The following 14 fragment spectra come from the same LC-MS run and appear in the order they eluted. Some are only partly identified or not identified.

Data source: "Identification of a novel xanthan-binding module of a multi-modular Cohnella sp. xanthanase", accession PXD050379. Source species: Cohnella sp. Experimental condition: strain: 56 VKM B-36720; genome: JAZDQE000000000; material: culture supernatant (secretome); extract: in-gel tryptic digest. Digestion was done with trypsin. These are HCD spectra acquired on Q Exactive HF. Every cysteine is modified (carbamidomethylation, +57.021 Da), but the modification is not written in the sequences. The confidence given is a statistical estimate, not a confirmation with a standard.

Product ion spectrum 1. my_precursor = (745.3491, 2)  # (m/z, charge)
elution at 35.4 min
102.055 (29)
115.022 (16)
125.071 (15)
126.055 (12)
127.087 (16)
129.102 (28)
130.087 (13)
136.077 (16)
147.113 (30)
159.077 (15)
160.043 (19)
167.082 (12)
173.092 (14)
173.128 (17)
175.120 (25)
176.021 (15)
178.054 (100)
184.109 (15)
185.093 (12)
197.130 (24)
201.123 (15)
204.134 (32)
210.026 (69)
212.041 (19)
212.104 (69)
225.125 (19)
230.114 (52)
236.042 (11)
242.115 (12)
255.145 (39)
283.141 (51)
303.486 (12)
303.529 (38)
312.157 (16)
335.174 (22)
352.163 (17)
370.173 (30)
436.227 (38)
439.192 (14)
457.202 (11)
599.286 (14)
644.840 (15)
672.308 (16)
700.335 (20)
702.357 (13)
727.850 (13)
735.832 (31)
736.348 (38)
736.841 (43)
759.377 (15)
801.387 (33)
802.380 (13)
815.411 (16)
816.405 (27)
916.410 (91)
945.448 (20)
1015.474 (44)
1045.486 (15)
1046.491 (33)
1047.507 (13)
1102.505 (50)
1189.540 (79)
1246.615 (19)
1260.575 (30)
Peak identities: no assignments
Peptide call: no confident match
Observed mass: 1488.684 Da

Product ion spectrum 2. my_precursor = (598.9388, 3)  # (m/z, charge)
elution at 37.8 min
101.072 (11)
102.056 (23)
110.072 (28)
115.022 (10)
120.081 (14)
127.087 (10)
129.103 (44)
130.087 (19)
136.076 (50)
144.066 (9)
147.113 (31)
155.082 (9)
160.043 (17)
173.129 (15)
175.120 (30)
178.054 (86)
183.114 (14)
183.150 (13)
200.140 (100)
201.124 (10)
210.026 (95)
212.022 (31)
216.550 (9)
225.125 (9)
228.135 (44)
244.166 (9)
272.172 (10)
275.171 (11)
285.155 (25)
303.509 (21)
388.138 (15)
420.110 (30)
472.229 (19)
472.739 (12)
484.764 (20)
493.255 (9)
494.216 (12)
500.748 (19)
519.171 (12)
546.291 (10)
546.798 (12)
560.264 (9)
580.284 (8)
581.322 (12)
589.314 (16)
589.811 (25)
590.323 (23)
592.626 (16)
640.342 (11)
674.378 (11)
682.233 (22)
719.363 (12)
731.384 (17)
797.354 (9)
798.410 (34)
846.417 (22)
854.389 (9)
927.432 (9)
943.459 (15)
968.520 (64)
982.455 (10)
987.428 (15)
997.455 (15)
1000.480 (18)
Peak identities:
* 136.076 = imm. Y
* 129.103 = y1-H2O+
* 147.113 = y1+
* 110.072 = imm. H
* 682.233 = b5+
* 846.417 = y8+
* 500.748 = y10++
* 130.087 = y1-NH3+
* 472.229 = y9++
* 1000.480 = y10+
* 731.384 = y7+
* 943.459 = y9+
* 519.171 = b4+
* 982.455 = y10-H2O+
Peptide call: PCCTYIGPDGAGHYVK (fairly confident)
Error: +4.5 ppm
Observed mass: 1793.795 Da
Cleavage: one end was not made by the enzyme
Stretches of unproven order: P1-T4, G10-V15

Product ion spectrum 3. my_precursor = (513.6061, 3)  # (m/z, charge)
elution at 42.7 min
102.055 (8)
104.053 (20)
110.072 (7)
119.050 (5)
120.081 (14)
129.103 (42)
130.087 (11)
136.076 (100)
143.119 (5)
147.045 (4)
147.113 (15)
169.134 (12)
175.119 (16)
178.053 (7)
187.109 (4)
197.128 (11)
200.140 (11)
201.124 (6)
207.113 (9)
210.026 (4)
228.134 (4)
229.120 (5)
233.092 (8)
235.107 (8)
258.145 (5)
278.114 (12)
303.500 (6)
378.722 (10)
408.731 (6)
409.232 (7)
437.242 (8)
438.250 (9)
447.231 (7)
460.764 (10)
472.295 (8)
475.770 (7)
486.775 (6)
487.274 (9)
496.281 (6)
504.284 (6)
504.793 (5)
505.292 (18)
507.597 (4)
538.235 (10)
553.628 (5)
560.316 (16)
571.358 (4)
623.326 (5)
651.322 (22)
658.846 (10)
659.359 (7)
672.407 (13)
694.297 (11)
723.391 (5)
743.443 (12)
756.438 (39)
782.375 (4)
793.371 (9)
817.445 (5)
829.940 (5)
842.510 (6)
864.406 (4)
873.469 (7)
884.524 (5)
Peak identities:
* 756.438 = y7+
* 651.322 = b7+
* 104.053 = imm. M
* 560.316 = y5+
* 175.119 = y1+
* 538.235 = b6+
* 378.722 = y7++
* 447.231 = y4+
* 110.072 = imm. H
* 623.326 = a7+
* 507.597 = precursor-NH3+++
Peptide call: GHAASNLMPVIASNR selected as M+1 (fairly confident)
Observed mass: 1537.796 Da (M+1 peak)
Stretches of unproven order: G1-N6, P9-V10, A12-N14

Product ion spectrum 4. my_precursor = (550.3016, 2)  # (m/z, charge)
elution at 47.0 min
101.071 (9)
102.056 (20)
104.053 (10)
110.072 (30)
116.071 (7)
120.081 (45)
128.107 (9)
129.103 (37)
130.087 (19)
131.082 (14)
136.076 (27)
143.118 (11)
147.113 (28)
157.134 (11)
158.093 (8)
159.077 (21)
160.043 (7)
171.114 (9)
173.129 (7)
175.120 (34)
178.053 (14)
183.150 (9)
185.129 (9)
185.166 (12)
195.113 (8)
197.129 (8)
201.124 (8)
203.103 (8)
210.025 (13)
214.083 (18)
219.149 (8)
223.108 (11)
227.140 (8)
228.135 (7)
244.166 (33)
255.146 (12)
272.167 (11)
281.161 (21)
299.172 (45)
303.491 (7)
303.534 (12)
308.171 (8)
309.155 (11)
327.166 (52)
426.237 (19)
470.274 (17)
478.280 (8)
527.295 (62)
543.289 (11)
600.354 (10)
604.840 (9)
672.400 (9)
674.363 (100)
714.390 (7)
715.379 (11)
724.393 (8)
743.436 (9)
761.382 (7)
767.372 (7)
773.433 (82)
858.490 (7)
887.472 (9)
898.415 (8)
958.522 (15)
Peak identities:
* 674.363 = y6+
* 773.433 = y7+
* 527.295 = y5+
* 327.166 = b4+
* 299.172 = a4+
* 120.081 = imm. F
* 175.120 = y1+
* 426.237 = b5+
* 214.083 = b3+
* 470.274 = y4+
* 255.146 = y2-NH3+
* 309.155 = b4-H2O+
* 143.118 = int. GI-CO
* 171.114 = int. GI
* 158.093 = y1-NH3+
* 228.135 = int. GGI
Peptide call: (ac)-GGGIVFGPTPR (leaning)
Observed mass: 1098.589 Da

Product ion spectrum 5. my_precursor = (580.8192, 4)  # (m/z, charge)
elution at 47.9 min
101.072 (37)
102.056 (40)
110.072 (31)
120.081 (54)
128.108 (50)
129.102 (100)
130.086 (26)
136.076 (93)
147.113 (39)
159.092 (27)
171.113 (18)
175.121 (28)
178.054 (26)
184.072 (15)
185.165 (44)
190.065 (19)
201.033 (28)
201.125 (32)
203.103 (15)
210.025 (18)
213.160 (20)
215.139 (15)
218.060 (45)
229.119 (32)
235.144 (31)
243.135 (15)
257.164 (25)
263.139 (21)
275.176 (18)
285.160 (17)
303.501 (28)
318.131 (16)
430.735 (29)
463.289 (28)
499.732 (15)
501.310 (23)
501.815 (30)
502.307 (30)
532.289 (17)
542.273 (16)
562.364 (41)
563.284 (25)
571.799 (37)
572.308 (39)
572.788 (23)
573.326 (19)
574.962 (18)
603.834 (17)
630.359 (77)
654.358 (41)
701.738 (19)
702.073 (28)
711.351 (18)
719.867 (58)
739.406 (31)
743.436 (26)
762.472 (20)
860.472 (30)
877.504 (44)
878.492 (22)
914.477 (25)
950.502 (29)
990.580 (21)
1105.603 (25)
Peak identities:
* 129.102 = y1-H2O+
* 218.060 = b2+
* 877.504 = y8+
* 654.358 = y12++
* 562.364 = y5+
* 147.113 = y1+
* 860.472 = y8-NH3+
* 430.735 = y8-NH3++
* 463.289 = y4+
* 702.073 = y20+++ M+1
* 130.086 = y1-NH3+
* 1105.603 = y10+
* 914.477 = b9+
* 990.580 = y9+
* 762.472 = y7+
* 190.065 = a2+
* 701.738 = y20+++
* 603.834 = y11++
* 318.131 = int. TTD
Peptide call: GCGIVKGQ(deam)LVTTDIDTVVSTKK (fairly confident); or GCGIVKGQLVTTDIDTVVSTKK selected as M+1 (doubtful)
Error: +5.2 ppm
Observed mass: 2319.248 Da
Stretches of unproven order: G1-C2, G3-L9, T16-V17, S19-K21

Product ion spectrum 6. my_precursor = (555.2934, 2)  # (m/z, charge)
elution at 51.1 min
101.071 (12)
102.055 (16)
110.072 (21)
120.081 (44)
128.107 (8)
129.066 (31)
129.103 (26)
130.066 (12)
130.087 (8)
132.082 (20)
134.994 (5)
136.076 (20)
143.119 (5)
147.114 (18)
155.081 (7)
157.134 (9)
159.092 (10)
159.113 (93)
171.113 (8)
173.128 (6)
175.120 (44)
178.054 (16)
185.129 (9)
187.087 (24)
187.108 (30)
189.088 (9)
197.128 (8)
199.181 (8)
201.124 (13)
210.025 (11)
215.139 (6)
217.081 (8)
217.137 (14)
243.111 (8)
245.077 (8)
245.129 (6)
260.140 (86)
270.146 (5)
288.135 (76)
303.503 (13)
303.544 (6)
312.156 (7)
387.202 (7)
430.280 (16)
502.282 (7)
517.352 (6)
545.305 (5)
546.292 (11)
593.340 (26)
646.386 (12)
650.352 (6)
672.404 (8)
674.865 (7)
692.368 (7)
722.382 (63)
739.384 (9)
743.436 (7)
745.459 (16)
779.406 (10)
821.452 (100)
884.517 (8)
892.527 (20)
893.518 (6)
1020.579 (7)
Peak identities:
* 821.452 = y7+
* 260.140 = a2+
* 288.135 = b2+
* 722.382 = y6+
* 175.120 = y1+
* 593.340 = y5+
* 136.076 = imm. Y
* 102.055 = imm. E
* 430.280 = y4+
* 159.092 = imm. W
* 387.202 = b3+
Peptide call: TWVEYALAR selected as M+1 (confident)
Observed mass: 1108.572 Da (M+1 peak)
Stretches of unproven order: T1-W2, A6-A8

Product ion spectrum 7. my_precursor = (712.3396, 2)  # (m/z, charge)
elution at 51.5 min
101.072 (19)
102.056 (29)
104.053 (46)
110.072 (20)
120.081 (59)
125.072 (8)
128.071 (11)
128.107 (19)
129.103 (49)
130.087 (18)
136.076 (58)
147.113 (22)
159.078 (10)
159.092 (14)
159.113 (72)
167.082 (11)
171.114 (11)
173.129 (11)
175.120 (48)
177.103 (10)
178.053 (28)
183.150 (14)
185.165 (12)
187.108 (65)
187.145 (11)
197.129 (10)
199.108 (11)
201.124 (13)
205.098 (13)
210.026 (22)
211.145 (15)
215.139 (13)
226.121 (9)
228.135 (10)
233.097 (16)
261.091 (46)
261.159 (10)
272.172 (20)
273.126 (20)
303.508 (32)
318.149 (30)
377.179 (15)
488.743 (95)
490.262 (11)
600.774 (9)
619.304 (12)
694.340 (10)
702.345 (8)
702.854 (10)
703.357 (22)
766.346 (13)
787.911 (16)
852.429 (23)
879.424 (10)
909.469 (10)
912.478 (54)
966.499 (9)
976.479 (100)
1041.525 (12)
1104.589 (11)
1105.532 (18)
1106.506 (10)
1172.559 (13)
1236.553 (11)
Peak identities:
* 976.479 = y8+
* 488.743 = y8++
* 159.113 = a2+
* 187.108 = b2+
* 912.478 = y8-CH4SO+
* 175.120 = y1+
* 104.053 = imm. M
* 318.149 = b3+
* 102.056 = imm. E
* 1105.532 = y9+
* 377.179 = y3+
* 1172.559 = y10-CH4SO+
* 766.346 = y6+
* 619.304 = y5+
* 1041.525 = y9-CH4SO+
* 490.262 = y4+
* 1236.553 = y10+
* 879.424 = y7+
* 702.345 = y6-CH4SO+
Peptide call: SVMEPLM(ox)ELSDR selected as M+1 (confident)
Observed mass: 1422.665 Da (M+1 peak)
Stretches of unproven order: S1-V2, S10-D11

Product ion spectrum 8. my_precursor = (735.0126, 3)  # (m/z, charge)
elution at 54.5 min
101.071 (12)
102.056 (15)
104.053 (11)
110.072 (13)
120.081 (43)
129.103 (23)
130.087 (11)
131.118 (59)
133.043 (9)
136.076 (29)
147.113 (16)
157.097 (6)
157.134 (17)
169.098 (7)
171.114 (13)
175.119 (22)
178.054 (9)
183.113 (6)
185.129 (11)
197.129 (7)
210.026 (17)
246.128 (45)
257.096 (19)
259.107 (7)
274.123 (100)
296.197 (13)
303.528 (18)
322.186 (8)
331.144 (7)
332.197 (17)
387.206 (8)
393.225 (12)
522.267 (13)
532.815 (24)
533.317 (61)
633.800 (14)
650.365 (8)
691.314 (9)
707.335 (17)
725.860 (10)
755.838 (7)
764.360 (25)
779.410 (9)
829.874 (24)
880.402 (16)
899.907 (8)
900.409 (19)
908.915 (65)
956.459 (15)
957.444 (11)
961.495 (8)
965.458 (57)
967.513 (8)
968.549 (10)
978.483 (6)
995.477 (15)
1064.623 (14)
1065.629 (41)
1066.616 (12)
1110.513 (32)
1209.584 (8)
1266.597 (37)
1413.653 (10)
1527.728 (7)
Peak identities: no assignments
Peptide call: not identified
Observed mass: 2202.016 Da

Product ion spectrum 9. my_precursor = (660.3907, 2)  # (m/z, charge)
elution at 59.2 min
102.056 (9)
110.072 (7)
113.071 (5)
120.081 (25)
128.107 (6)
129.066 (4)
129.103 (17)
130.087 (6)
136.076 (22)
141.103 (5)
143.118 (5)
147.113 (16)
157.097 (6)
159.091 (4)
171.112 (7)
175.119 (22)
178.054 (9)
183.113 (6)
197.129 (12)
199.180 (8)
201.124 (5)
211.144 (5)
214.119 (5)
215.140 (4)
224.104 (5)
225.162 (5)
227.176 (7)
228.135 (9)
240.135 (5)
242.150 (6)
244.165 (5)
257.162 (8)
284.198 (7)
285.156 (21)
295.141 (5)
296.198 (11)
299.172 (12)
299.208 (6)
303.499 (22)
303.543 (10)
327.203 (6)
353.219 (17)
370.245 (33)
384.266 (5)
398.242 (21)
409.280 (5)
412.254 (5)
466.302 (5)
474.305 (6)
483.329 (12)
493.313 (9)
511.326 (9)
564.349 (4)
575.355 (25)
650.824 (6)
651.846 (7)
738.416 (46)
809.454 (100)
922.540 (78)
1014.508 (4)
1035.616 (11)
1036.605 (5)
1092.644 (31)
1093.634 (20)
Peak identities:
* 922.540 = y9+
* 370.245 = a4+
* 1092.644 = y11+
* 136.076 = imm. Y
* 285.156 = int. GAVG
* 398.242 = b4+
* 129.103 = y1-H2O+
* 147.113 = y1+
* 299.172 = b3+
* 228.135 = b2+
* 171.112 = b1+
* 130.087 = y1-NH3+
* 143.118 = a1+
* 214.119 = int. VGG
Peptide call: (ac)-KGAVGGKVYAISK (doubtful); or K(ac)GAVGGKVYAISK (doubtful)
Observed mass: 1318.767 Da

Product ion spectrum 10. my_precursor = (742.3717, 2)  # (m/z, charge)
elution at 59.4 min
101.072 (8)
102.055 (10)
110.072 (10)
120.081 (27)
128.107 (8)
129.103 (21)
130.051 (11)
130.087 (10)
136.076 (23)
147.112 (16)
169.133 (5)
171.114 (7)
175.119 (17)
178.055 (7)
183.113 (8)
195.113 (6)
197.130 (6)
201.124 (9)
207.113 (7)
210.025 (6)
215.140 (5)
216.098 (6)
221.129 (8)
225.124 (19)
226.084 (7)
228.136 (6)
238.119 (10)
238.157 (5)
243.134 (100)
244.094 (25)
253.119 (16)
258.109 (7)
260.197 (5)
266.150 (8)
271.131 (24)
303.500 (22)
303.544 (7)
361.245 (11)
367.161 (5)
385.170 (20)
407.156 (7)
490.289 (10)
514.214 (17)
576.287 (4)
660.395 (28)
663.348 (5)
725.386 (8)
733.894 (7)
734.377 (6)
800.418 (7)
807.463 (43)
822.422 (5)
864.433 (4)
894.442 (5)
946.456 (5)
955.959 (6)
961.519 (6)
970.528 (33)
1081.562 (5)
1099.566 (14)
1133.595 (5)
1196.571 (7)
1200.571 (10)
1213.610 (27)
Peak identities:
* 243.134 = a2+
* 807.463 = y7+
* 970.528 = y8+
* 660.395 = y6+
* 120.081 = imm. F
* 1213.610 = y10+
* 244.094 = int. NE
* 271.131 = b2+
* 136.076 = imm. Y
* 129.103 = y1-H2O+
* 385.170 = b3+
* 514.214 = b4+
* 147.112 = y1+
* 253.119 = b2-H2O+
* 1099.566 = y9+
* 361.245 = y3+
* 130.051 = a1+
* 490.289 = y4+
* 130.087 = y1-NH3+
* 102.055 = imm. E
* 171.114 = int. GL
* 407.156 = int. NEY
* 1196.571 = y10-NH3+
* 226.084 = int. NE-H2O
* 197.130 = int. TL-H2O
* 216.098 = int. NE-CO
* 228.136 = int. IN
* 260.197 = y2+
* 367.161 = b3-H2O+
* 1081.562 = y9-H2O+
* 215.140 = int. TL
Peptide call: (ac)-DINEYFGLETLK (leaning)
Observed mass: 1482.729 Da

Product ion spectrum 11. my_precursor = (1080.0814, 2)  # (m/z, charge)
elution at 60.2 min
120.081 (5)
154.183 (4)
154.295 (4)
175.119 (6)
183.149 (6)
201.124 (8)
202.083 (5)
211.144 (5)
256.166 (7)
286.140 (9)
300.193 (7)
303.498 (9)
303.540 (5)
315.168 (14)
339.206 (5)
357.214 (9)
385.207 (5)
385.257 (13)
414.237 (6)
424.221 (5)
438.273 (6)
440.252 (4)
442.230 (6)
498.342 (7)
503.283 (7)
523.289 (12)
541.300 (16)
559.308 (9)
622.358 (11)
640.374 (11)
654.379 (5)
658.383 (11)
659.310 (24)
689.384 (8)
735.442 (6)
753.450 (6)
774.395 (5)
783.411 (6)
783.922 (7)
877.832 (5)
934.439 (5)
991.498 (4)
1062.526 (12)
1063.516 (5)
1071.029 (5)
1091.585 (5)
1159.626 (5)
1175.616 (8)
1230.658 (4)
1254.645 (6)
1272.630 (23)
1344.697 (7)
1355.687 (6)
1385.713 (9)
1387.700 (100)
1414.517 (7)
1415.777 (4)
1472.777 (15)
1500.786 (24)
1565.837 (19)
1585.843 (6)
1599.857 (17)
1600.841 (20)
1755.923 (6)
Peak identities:
* 1387.700 = y13+
* 1500.786 = y14+
* 1272.630 = y12-H2O+
* 1599.857 = y15+
* 541.300 = b6-H2O+
* 1062.526 = y10+
* 640.374 = b7-H2O+
* 658.383 = b7+
* 357.214 = int. TVGV
* 559.308 = b6+
* 286.140 = b3-H2O+
* 1175.616 = y11+
* 201.124 = int. TV
* 256.166 = int. VGV
* 1755.923 = y17+
* 175.119 = y1+
* 442.230 = b5-H2O+
* 183.149 = int. IP-CO
* 753.450 = b8-H2O+
* 385.207 = b4-H2O+
* 211.144 = int. IP
* 120.081 = imm. F
* 991.498 = y9+
Peptide call: TTTVGVVIPDIANANFAEVAR selected as M+1 (fairly confident)
Observed mass: 2158.148 Da (M+1 peak)
Stretches of unproven order: T1-V4, G5-V6, P9-D10, N13-A20

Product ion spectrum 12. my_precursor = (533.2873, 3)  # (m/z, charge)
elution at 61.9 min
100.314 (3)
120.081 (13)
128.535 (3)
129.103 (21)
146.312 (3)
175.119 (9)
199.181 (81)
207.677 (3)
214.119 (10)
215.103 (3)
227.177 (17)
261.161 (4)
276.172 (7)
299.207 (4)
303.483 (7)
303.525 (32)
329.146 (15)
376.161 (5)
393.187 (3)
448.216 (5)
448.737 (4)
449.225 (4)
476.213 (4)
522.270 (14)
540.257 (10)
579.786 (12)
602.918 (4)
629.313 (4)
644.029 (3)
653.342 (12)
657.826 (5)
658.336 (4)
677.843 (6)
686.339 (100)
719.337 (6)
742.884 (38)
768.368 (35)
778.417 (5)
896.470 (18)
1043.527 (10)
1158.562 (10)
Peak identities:
* 686.339 = y11++
* 199.181 = a2+
* 742.884 = y12++
* 768.368 = y5+
* 896.470 = y6+
* 227.177 = b2+
* 329.146 = int. GGVD
* 522.270 = y7++
* 120.081 = imm. F
* 579.786 = y8++
* 653.342 = y4+
* 540.257 = y3+
* 1043.527 = y7+
* 214.119 = int. GGV
* 1158.562 = y8+
* 175.119 = y1+
* 276.172 = int. FK
* 657.826 = y10++
* 448.737 = y6++
* 629.313 = y9++
* 215.103 = int. VD
Peptide call: LLGGVDFKDLYW(ox)R (leaning)
Observed mass: 1596.840 Da

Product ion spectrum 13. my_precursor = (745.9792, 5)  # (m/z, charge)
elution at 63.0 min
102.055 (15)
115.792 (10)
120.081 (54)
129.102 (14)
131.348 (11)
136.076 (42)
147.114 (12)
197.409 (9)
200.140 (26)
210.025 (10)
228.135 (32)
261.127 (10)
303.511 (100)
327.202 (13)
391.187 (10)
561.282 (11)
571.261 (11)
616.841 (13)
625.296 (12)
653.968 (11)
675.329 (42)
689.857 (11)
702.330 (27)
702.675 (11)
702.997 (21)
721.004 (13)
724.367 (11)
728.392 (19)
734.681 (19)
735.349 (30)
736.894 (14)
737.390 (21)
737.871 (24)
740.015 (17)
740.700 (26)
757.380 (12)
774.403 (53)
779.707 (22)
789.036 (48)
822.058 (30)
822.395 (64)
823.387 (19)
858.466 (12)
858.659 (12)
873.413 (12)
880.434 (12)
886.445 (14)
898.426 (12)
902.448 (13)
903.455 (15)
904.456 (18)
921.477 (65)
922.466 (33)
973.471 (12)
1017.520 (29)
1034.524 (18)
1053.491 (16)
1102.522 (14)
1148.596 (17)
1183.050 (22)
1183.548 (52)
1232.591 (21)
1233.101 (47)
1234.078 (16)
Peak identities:
* 921.477 = y8+
* 822.395 = b21+++ M+1
* 120.081 = imm. F
* 774.403 = y7+
* 1183.548 = b20++ M+1
* 789.036 = b20+++
* 1233.101 = b21++ M+1
* 136.076 = imm. Y
* 675.329 = y6+
* 822.058 = b21+++
* 1017.520 = b26+++
* 702.330 = b18+++
* 1183.050 = b20++
* 1232.591 = b21++
* 734.681 = b19+++
* 904.456 = y8-NH3+
* 1148.596 = y10+
* 903.455 = y8-H2O+
* 102.055 = imm. E
* 129.102 = y1-H2O+
* 327.202 = int. VLN
* 757.380 = y7-NH3+
* 147.114 = y1+
* 561.282 = y5+
* 391.187 = y3+
Peptide call: TSKDPDRAMM(ox)VLNYLHTDPYVINLFVNGIEDK selected as M+1 (leaning); or TSKDPDRAM(ox)MVLNYLHTDPYVINLFVNGIEDK selected as M+1 (doubtful)
Observed mass: 3724.860 Da (M+1 peak)

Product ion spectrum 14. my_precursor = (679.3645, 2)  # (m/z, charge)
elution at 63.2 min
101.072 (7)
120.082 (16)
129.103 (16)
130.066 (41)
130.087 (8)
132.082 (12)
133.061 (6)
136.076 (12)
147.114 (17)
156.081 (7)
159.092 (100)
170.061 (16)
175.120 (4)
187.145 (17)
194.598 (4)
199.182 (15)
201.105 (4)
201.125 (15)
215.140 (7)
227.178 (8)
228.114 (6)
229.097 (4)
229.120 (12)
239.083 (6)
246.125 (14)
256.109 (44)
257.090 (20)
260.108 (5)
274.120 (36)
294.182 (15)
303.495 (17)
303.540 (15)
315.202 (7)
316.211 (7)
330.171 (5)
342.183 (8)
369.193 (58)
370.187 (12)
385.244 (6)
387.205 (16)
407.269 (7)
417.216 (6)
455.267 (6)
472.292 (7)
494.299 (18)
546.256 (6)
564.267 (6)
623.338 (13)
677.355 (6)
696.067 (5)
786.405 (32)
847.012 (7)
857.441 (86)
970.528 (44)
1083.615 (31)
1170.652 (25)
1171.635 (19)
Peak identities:
* 159.092 = imm. W
* 857.441 = y7+
* 369.193 = b3-H2O+
* 970.528 = y8+
* 256.109 = b2-H2O+
* 274.120 = b2+
* 786.405 = y6+
* 1083.615 = y9+
* 1170.652 = y10+
* 494.299 = y4+
* 147.114 = y1+
* 120.082 = imm. F
* 129.103 = y1-H2O+
* 387.205 = b3+
* 294.182 = y2+
* 199.182 = int. LI-CO
* 201.125 = int. SL
* 246.125 = a2+
* 623.338 = y5+
* 136.076 = imm. Y
* 130.087 = y1-NH3+
* 227.178 = int. LI
* 407.269 = y3+
* 385.244 = int. SLIA
Peptide call: WSLIAYESLFK selected as M+1 (confident)
Observed mass: 1356.714 Da (M+1 peak)
Stretches of unproven order: none